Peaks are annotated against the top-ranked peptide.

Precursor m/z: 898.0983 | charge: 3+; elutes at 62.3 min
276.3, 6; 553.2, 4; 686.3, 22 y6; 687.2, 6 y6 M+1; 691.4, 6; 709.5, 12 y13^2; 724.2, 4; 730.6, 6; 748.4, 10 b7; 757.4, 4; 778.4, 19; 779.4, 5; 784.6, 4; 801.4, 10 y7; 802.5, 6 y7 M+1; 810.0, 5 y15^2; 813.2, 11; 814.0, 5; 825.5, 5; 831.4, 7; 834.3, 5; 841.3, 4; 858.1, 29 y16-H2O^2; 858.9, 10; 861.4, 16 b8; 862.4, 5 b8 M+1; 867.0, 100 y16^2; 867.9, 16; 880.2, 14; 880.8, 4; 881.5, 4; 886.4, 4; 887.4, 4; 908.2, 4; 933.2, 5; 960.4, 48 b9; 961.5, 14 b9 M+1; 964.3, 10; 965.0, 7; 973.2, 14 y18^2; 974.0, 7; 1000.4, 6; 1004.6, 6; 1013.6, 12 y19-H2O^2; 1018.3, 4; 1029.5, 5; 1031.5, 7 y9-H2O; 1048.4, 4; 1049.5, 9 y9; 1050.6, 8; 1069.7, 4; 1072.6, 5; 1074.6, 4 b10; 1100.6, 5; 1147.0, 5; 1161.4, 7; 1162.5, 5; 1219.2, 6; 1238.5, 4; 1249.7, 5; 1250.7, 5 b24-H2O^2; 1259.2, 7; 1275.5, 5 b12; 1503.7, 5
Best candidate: AEGYEVVLVNSNPASIM[Oxidation]TDPEVADR
P(correct): 0.90
Chemical formula: C114H182N30O43S; Share of listed intensity explained: 55%; Cleavages seen: 8 of 24; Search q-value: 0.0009; Order not shown by the fragments: A1-V7, S11-N12, P13-I16, M17-T18, P20-R25

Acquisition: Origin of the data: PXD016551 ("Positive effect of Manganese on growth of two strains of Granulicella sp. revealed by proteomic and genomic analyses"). This one is from Granulicella sp. The sample: strain: WH15; genome: CP042596; material: cells (cytosolic protein extract); time: day 4 of growth; medium: PSYL5 medium. Digestion of the proteins employed trypsin. Fragmentation by CID; spectra measured on LTQ Orbitrap Velos. Low-resolution MS/MS; allow 0.5 m/z on fragment masses.